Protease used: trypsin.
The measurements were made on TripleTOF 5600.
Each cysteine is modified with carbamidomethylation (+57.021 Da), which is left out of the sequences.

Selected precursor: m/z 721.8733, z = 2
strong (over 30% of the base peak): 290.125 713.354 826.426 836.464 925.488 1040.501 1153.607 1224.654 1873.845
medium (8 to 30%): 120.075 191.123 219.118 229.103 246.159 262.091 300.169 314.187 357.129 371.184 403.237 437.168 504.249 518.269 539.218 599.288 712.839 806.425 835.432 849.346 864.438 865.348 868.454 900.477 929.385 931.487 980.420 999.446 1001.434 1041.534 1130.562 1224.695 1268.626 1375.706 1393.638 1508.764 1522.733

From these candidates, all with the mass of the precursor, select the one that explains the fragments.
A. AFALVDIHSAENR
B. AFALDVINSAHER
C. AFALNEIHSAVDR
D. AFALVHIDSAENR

AFALDVINSAHER, listed as B. b and y ions with a match: 6 for A, 10 for B, 5 for C and 5 for D.

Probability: 0.99
Fragment annotation:
925.488: y8
1040.501: y9
826.426: y7
1153.607: y10
713.354: precursor-NH3++
1224.654: y11
599.288: y5
191.123: a2
518.269: b5
403.237: b4
931.487: b9
1268.626: b12